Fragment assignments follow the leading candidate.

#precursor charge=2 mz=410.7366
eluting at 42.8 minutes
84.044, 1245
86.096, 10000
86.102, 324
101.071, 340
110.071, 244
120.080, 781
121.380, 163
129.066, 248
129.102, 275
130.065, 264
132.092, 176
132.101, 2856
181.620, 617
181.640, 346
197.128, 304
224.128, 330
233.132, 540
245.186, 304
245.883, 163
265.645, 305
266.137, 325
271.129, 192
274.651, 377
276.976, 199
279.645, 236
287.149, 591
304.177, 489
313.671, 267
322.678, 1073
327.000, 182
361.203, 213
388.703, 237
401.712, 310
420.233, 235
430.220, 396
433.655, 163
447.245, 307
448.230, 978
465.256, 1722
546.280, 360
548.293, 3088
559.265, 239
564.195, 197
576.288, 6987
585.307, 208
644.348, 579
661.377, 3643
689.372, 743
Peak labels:
84.044: Q-NH3 immonium
86.096: L/I immonium
101.071: Q immonium
120.080: F immonium
132.101: y1
245.186: y2
279.645: b5-H2O^2
287.149: b2-NH3
304.177: b2
361.203: b3
420.233: a4
430.220: b4-H2O
448.230: b4
548.293: a5
559.265: b5-NH3
576.288: b5
661.377: a6
689.372: b6
Peptide call: FRGSQIL
Confidence: 95%
Mods: none; Chemical formula: C37H61N11O10; Theoretical neutral mass: 819.4603 Da; Precursor mass error: -2.0 ppm; Cleavages seen: 5 of 6; Measured neutral mass: 819.459 Da; Stretches of unproven order: F1-R2

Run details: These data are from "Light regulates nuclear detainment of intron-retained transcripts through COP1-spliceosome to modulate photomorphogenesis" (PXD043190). Species sampled: Arabidopsis thaliana. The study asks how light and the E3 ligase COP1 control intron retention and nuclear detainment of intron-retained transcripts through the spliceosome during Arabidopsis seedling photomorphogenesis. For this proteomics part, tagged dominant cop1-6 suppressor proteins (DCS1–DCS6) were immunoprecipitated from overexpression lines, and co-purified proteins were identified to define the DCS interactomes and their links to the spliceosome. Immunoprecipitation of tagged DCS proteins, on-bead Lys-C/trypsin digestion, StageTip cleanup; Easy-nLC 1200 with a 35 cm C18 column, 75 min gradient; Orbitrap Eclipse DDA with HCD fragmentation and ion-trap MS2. Digestion enzyme: trypsin. Fragmentation by HCD.